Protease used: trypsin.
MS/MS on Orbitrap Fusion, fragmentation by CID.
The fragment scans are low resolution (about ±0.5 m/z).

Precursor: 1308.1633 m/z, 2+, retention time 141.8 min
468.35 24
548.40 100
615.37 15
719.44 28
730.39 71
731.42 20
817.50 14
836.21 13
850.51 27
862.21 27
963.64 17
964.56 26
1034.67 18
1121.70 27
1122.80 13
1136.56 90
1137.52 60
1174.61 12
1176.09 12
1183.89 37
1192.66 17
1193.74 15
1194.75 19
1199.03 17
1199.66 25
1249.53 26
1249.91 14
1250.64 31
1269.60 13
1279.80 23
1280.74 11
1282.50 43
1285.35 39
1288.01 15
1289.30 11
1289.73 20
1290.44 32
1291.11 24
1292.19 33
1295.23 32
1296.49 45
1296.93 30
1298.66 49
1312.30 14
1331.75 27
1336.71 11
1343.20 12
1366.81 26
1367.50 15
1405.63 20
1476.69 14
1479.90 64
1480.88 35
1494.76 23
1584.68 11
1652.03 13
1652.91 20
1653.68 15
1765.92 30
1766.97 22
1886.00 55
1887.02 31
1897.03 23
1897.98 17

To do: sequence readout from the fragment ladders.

The precursor at m/z 1308.1633, charge 2+, has a neutral mass of 2614.312 Da.

The y ladder begins at 19.018 (water plus a proton) and is read from the C-terminus:
y2 548.40: +529.38 = a gap (could be K(+304.21) + P, in either order)
y4 719.44: +171.04 = a gap (could be G + N, in either order)
y5 850.51: +131.07 = M
y6 963.64: +113.13 = L/I
y7 1034.67: +71.03 = A
y8 1121.70: +87.03 = S
y9 1192.66: +70.96 = A
y10 1279.80: +87.14 = S
y11 1366.81: +87.01 = S
y12 1479.90: +113.09 = L/I
y14 1652.03: +172.13 = a gap (could be A + T, or D + G, in either order)
y ion 1886.00: +233.97 = an unassigned stretch
From: last y ion; to: whole peptide (MH+); difference: 729.32 = an unassigned stretch

From a start of one proton (1.007), the b ions read from the N-terminal end:
b1 468.35: +467.34 = Y with the terminal +304.21
b2 615.37: +147.02 = F
b3 730.39: +115.02 = D
b4 817.50: +87.11 = S
b5 964.56: +147.06 = F
b7 1136.56: +172.00 = a gap (could be A + T, or D + G, in either order)
b8 1249.53: +112.97 = L/I
b9 1336.71: +87.18 = S
b11 1494.76: +158.05 = a gap (could be A + S, or G + T, in either order)
b13 1652.91: +158.15 = a gap (could be A + S, or G + T, in either order)
b14 1765.92: +113.01 = L/I
b15 1897.03: +131.11 = M

Sequence with mass gaps: [iTRAQ8plex]-YFDSF[gap 172.00]LSSASALM[gap 171.04][gap 529.38]. Read L as L or I.

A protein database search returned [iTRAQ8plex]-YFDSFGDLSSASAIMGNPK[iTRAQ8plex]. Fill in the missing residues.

Gap 172.00 -> GD (172.048)
Gap 171.04 -> GN (171.064)
Gap 529.38 -> PK[iTRAQ8plex] (529.353)
The peptide's calculated mass is 2614.320 Da.

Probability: 0.99
Identified fragments: y2 +PK[iTRAQ8plex] 548.40, y4 +GN 719.44, y5 +M 850.51, y6 +I 963.64, y7 +A 1034.67, y8 +S 1121.70, y9 +A 1192.66, y10 +S 1279.80, y11 +S 1366.81, y12 +L 1479.90, y14 +GD 1652.03, y16 +SF 1886.00, b1 +[iTRAQ8plex]-Y 468.35, b2 +F 615.37, b3 +D 730.39, b4 +S 817.50, b5 +F 964.56, b7 +GD 1136.56, b8 +L 1249.53, b9 +S 1336.71, b11 +SA 1494.76, b13 +SA 1652.91, b14 +I 1765.92, b15 +M 1897.03, y9-H2O 1174.61, b10-H2O 1405.63, b11-H2O 1476.69, p-H2O^2 1298.66, b3 isotope 731.42, y8 isotope 1122.80, b7 isotope 1137.52, y9 isotope 1193.74, y10 isotope 1280.74, y12 isotope 1480.88, b14 isotope 1766.97, y16 isotope 1887.02, b15 isotope 1897.98